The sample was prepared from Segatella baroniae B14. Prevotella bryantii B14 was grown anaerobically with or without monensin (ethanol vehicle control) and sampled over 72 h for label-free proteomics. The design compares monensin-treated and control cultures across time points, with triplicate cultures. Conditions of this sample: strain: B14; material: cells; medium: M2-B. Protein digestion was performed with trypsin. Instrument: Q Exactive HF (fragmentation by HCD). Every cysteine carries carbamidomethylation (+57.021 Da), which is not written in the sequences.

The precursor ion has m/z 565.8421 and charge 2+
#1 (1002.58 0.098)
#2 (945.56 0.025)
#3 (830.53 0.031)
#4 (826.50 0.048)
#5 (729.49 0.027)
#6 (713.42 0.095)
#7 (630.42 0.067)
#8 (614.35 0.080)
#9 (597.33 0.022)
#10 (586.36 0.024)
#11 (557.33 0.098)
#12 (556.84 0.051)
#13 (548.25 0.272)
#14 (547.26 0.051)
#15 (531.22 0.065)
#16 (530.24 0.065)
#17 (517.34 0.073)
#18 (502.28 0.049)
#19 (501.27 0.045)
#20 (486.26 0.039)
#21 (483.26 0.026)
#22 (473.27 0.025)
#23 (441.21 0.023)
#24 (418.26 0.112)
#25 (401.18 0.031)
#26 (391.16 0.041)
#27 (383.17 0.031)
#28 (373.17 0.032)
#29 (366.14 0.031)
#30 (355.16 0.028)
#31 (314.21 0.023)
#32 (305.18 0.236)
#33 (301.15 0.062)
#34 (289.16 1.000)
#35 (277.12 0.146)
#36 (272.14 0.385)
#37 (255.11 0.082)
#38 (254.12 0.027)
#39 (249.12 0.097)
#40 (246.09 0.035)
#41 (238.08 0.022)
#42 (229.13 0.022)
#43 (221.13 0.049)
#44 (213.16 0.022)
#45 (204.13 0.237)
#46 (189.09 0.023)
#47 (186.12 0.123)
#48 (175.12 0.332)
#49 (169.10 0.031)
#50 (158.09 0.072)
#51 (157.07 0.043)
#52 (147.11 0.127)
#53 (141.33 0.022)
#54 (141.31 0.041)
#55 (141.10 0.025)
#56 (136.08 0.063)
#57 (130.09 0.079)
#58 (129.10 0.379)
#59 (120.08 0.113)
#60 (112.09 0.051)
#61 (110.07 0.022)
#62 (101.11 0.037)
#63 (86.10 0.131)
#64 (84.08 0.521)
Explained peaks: 147.11 y1 +K, 204.13 y2 +G, 305.18 y3 +T, 418.26 y4 +L, 517.34 y5 +V, 630.42 y6 +I, 729.49 y7 +V, 830.53 y8 +T, 945.56 y9 +D, 1002.58 y10 +G, 186.12 b2 +KG, 301.15 b3 +D, 501.27 b5 +TV, 614.35 b6 +I, 713.42 b7 +V, 826.50 b8 +L, 129.10 y1-H2O, 130.09 y1-NH3, 169.10 b2-NH3, 483.26 b5-H2O, 101.11 a1, 473.27 a5, 586.36 a6, 556.84 parent-H2O 2+, 557.33 parent-NH3 2+, 314.21 internal TVI, 373.17 internal GDTV, 84.08 immonium K-NH3, 86.10 immonium L/I
Sequence: KGDTVIVLTGK (0.99)
PTMs: none | Formula: C50H91N13O16 | Precursor mass error: -0.9 ppm | Intensity explained: 46% | Bond coverage: 10 of 10 | Protein: Large ribosomal subunit protein uL24 (rplX, D8E050) | Residues: 8-18 | Residues the ladder does not order: none